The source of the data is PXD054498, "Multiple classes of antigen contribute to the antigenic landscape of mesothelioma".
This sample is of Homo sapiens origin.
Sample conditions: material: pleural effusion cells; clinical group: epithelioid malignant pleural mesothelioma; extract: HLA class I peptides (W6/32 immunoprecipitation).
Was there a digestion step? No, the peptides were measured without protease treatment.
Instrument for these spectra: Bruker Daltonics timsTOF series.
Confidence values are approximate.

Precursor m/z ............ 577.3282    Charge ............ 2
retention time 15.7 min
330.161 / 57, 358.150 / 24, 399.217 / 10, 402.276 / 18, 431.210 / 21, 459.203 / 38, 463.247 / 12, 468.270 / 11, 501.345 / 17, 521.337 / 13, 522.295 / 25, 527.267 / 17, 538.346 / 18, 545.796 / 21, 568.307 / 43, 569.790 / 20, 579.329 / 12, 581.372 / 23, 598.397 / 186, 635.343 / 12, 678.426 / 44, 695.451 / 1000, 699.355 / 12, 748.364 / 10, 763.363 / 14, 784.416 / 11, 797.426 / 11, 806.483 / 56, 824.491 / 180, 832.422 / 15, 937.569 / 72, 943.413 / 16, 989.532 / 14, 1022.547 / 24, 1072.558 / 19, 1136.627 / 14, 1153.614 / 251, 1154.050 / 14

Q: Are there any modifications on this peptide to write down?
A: None to report.

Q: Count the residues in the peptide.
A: 10 residues in total.

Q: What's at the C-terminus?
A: Arginine (R)

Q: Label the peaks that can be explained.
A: 330.161: b3, 402.276: y3, 431.210: a4, 459.203: b4, 501.345: y4, 521.337: internal PPVVK, 581.372: y5-NH3, 598.397: y5, 678.426: y6-NH3, 695.451: y6, 806.483: y7-H2O, 824.491: y7, 937.569: y8

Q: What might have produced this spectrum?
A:
1) TDLEPPVVKR, 99%

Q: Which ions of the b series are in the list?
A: b3 and b4.

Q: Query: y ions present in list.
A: y3, y4, y5, y6, y7 and y8.

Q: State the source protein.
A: Protein phosphatase 1 regulatory subunit 12A (PPP1R12A, O14974), residues 22 to 31.

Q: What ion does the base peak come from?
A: The peak at m/z 695.451 comes from y6, that is, the last 6 residues (PPVVKR), charge 1+.